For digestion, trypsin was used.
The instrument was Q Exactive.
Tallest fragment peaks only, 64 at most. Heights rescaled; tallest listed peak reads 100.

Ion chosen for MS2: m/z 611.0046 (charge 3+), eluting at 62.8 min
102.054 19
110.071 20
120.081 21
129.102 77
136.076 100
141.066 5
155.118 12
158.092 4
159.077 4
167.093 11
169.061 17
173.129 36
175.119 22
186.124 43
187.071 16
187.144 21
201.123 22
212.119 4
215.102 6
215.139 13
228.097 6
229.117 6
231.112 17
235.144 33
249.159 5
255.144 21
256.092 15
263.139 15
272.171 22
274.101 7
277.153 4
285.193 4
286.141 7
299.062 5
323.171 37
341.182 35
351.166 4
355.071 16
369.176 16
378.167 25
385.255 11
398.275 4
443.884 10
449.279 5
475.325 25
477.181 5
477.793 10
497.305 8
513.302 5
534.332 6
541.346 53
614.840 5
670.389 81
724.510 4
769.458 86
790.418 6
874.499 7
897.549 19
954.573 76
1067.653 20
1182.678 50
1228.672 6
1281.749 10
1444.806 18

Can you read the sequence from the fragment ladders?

At charge 3+, a precursor m/z of 611.0046 gives a neutral mass of 1829.992 Da.

y series, reading in from the C-terminus, initial value water plus a proton (19.018):
y1 175.119: +156.101 = R
y2 272.171: +97.052 = P
y3 385.255: +113.084 = L/I
y ion 541.346: +156.091 = a gap that fits R, or G + V (order open)
y ion 670.389: +129.043 = E
y ion 769.458: +99.069 = V
y ion 897.549: +128.091 = K
y ion 954.573: +57.024 = G
y ion 1067.653: +113.080 = L/I
y ion 1182.678: +115.025 = D
y ion 1281.749: +99.071 = V
y ion 1444.806: +163.057 = Y
What is left from the last y ion to MH+: 386.19 = an unread stretch

b ladder, read from the N-terminal end, beginning with a proton (1.007):
b ion 187.071: +186.064 = a gap that fits W, or A + D, or E + G (order open)
b ion 274.101: +87.030 = S

Given the precursor mass, the b ion at 274.101 and the y ion at 1444.806 break bonds that are 113.10 apart: L/I

What the steps support is {186.064}SLYVDLGKVE{156.091}LPR; they leave the rest open. Any L could be I.

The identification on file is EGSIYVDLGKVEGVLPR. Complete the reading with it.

186.064: EG, 186.064 by calculation
156.091: GV, 156.090 by calculation
Peptide mass: 1829.989 Da (calculated).

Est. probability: 99%
Ions assigned: immonium Y at 136.076, y7+ at 769.458, y6+ at 670.389, y9+ at 954.573, y5+ at 541.346, y11+ at 1182.678, int(GK) at 186.124, int(SI-CO) at 173.129, int(YV-CO) at 235.144, int(YVD) at 378.167, y2+ at 272.171, int(SI) at 201.123, y1+ at 175.119, y2-NH3+ at 255.144, y10+ at 1067.653, a1+ at 102.054, y8+ at 897.549, y13+ at 1444.806, b2-H2O+ at 169.061, b4-H2O+ at 369.176, b2+ at 187.071, b3-H2O+ at 256.092, int(YV) at 263.139, y3+ at 385.255, y12+ at 1281.749, y9++ at 477.793, int(DLG) at 286.141, b3+ at 274.101, y10++ at 534.332, int(VD) at 215.102, int(DL) at 229.117, int(IY-CO) at 249.159, y8++ at 449.279, a2+ at 159.077, int(LGKV) at 398.275, y1-NH3+ at 158.092, int(IY) at 277.153, int(GKV) at 285.193